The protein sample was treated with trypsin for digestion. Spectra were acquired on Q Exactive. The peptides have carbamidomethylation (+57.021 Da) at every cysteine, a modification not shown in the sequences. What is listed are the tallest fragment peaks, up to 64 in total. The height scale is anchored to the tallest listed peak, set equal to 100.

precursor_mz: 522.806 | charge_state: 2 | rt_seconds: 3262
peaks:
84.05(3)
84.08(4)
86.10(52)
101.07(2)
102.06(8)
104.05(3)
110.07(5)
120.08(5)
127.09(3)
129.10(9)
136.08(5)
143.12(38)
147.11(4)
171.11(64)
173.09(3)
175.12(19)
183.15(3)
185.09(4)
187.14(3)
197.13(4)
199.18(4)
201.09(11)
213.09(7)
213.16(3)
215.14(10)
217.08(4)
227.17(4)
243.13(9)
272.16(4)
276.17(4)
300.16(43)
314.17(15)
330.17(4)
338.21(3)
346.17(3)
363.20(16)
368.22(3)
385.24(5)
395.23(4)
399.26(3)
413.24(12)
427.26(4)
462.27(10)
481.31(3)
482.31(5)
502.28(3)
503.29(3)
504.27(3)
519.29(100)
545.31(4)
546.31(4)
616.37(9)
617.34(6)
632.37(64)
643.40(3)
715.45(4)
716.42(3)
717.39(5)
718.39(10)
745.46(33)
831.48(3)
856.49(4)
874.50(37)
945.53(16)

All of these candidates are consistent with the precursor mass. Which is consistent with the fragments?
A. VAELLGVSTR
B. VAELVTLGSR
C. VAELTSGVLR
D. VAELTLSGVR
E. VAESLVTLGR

Best fit: A
Matched fragment ions of the b and y series: 12 for A, 8 for B, 8 for C, 8 for D and 6 for E.

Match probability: 99%
Explained peaks: 175.12 -> y1; 276.17 -> y2; 363.20 -> y3; 462.27 -> y4; 519.29 -> y5; 632.37 -> y6; 745.46 -> y7; 874.50 -> y8; 945.53 -> y9; 171.11 -> b2; 300.16 -> b3; 413.24 -> b4; 346.17 -> y3-17; 856.49 -> y8-18; 395.23 -> b4-18; 143.12 -> a2; 272.16 -> a3; 385.24 -> a4; 173.09 -> int. AE-28; 199.18 -> int. LL-28; 201.09 -> int. AE; 215.14 -> int. EL-28; 227.17 -> int. LL; 243.13 -> int. EL; 314.17 -> int. AEL; 84.05 -> imm E-18; 86.10 -> imm L/I; 102.06 -> imm E